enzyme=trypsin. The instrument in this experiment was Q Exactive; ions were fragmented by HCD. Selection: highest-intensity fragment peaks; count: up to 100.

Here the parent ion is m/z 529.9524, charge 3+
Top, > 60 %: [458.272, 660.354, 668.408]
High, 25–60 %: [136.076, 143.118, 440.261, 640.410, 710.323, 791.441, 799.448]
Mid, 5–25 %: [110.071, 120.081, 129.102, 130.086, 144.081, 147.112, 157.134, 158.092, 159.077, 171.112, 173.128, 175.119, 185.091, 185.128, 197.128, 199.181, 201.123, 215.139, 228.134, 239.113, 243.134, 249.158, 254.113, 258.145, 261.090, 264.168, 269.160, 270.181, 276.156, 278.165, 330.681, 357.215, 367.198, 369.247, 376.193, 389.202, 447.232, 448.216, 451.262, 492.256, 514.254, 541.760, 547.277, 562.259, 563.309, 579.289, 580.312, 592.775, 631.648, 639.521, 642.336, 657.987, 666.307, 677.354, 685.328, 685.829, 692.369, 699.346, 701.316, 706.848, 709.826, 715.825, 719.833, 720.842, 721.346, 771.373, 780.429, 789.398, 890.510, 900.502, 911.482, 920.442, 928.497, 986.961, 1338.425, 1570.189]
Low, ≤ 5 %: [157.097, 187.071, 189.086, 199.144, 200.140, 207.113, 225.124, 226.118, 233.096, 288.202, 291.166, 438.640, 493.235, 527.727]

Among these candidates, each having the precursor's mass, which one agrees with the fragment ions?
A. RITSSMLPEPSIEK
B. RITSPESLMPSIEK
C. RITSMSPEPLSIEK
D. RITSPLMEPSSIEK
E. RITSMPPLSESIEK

(D)

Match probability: 0.99
Peak identities:
mz,ion
660.354,y6
668.408,b6
458.272,b4
799.448,b7
640.410,a6
440.261,b4-H2O
147.112,y1
789.398,y7
330.681,y6^2
920.442,y8
928.497,b8
129.102,y1-H2O
258.145,y2-H2O
563.309,y5
278.165,b5^2
130.086,y1-NH3
276.156,y2
514.254,internal PSSIE
900.502,a8
269.160,b5-H2O^2